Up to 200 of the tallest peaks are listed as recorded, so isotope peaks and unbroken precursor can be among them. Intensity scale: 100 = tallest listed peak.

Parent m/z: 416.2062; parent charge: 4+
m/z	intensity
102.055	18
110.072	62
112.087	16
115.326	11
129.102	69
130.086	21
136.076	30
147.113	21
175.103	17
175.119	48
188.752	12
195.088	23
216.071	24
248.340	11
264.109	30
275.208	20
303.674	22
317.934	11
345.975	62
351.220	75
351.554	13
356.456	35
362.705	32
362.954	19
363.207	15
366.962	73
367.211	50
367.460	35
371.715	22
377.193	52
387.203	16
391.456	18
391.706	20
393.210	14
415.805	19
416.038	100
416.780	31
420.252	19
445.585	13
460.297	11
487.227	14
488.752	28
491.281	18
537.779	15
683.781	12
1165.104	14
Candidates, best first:
- HGS[Phospho]ILNRESPTDKK 0.70
- HGSILNRES[Phospho]PTDKK 0.25
The doubt is over which residue is modified.
From protein: Rho guanine nucleotide exchange factor 12 (ARHGEF12, Q9NZN5); Protein positions: 20-33
Peaks accounted for, assuming the first: 102.055 immonium E, 110.072 immonium H, 112.087 immonium R-NH3, 129.102 y1-H2O, 130.086 y1-NH3, 147.113 y1, 195.088 b2, 264.109 b3-H3PO4, 275.208 y2, 377.193 b4-H3PO4, 487.227 NRES internal, 488.752 b9-H3PO4^2, 491.281 y4, 537.779 y9^2

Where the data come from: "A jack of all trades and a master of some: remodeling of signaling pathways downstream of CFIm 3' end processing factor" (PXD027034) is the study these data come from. Biological source: Homo sapiens. The sample: material: cultured cells (cell line). Mass spectrometer used: Q Exactive HF.